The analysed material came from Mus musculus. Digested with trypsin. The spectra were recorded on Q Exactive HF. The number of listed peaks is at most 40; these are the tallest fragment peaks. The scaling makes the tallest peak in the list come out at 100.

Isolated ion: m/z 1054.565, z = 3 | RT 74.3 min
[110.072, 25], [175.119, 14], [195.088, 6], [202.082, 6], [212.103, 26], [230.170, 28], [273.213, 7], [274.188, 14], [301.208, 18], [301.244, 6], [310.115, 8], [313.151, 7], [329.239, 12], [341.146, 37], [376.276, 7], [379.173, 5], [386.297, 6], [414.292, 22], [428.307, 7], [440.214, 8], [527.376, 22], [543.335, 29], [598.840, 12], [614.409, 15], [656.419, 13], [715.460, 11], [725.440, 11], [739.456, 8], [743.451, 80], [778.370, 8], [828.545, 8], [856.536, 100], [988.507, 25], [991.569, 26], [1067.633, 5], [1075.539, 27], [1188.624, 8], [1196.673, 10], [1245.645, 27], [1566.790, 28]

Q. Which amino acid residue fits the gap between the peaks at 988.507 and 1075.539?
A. The two peaks differ by 87.032; this matches serine (S), residue mass 87.032.

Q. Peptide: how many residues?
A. Peptide length = 28 residues.

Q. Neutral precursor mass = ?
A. The value is 3160.673 Da, the product of (m/z − 1.00728) and 3.

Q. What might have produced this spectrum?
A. (tmt)-AILSELPNEVSNVPSHGISPISNSSEVR
Posterior probability: 0.99

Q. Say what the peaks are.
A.
y1: 175.119
y2: 274.188
y7: 778.370
y9: 988.507
y10: 1075.539
y11: 1188.624
y12: 1245.645
y15: 1566.790
b1: 301.208
b2: 414.292
b3: 527.376
b4: 614.409
b5: 743.451
b6: 856.536
b8: 1067.633
b9: 1196.673
b5-18: 725.440
a1: 273.213
a2: 386.297
a5: 715.460
a6: 828.545
int(HG): 195.088
int(SN): 202.082
int(PN): 212.103
int(PNE): 341.146
int(PSHG): 379.173
int(PNEV): 440.214
imm H: 110.072
tag ion: 230.170